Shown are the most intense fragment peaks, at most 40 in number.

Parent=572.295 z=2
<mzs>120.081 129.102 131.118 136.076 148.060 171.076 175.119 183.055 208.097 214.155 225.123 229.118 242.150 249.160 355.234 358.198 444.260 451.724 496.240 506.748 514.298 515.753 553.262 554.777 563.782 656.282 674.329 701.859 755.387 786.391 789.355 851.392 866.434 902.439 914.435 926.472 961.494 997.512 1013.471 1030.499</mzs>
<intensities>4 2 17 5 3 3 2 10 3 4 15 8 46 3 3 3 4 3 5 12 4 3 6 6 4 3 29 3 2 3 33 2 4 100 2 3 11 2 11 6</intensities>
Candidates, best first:
1) LQLDC[+57.0215]RPLE 0.99
PTMs: carbamidomethylation on C5
Calculated mass: 1142.5754 Da
Bond coverage: 7 of 8
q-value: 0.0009
Protein match: Inhibin beta E chain (INHBE, P58166)
Species: Homo sapiens
Specificity: one end was not made by the enzyme
Residues the ladder does not order: P7-L8
Explained peaks: y7 (902.439); b2 (242.150); y6 (789.355); y5 (674.329); b2-NH3 (225.123); y8-H2O(2+) (506.748); y8-NH3 (1013.471); int(LD) (229.118); y8 (1030.499); a2 (214.155); y4 (514.298); precursor-NH3(2+) (563.782); y3 (358.198); b3 (355.234); y8(2+) (515.753); b6 (786.391); y1 (148.060); y7(2+) (451.724)

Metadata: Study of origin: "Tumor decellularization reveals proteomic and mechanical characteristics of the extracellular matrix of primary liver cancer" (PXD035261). The sample was taken from Homo sapiens. Enzyme used for proteolysis: trypsin. Precursors were fragmented using HCD; instrument: Orbitrap Fusion Lumos.